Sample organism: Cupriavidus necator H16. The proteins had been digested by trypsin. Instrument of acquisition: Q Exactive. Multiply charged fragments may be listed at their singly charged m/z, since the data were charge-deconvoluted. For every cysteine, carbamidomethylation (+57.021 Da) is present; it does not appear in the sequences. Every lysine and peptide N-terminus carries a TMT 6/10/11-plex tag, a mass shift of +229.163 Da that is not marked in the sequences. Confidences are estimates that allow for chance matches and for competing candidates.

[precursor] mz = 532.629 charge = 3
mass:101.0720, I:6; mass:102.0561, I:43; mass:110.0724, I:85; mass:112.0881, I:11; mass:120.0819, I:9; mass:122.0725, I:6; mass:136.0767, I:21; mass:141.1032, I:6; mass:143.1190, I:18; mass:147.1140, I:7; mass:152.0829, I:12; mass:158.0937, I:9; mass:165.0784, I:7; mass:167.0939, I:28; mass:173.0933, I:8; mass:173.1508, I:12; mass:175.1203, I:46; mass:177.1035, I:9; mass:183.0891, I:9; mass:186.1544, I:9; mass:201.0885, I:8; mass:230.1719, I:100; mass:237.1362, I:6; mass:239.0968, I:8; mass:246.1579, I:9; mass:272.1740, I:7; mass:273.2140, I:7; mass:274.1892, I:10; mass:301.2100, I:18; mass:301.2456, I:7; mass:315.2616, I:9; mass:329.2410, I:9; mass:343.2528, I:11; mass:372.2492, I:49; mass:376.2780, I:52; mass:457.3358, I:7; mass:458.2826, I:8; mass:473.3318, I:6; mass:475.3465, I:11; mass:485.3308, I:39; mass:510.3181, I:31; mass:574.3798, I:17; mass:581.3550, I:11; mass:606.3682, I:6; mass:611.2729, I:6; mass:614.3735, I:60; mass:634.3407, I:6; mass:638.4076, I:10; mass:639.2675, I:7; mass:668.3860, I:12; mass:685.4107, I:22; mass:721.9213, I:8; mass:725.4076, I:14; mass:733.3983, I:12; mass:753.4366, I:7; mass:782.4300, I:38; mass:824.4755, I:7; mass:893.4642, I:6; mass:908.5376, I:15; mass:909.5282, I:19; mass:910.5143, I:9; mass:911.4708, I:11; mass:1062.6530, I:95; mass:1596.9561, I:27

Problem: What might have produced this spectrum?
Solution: AAIEAEGGSAHVVR
Conf.: 99%

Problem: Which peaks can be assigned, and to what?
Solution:
230.1719,tag ion
110.0724,immonium H
614.3735,b4
372.2492,b2
175.1203,y1
102.0561,immonium E
485.3308,b3
782.4300,y8
510.3181,y4
685.4107,b5
301.2100,b1
725.4076,y7
668.3860,y6
581.3550,y5
911.4708,y9
112.0881,immonium R-NH3
274.1892,y2
158.0937,y1-NH3
273.2140,a1
457.3358,a3
893.4642,y9-H2O

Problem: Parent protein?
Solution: SDR family oxidoreductase (H16_A1325, Q0KC06), residues 51 to 64.

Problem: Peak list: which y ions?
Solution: y1, y2, y4, y5, y6, y7, y8 and y9.

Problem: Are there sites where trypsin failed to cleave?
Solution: No, none.

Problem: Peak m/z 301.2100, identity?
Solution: m/z 301.2100 = b1; the first residue (A), charge 1+.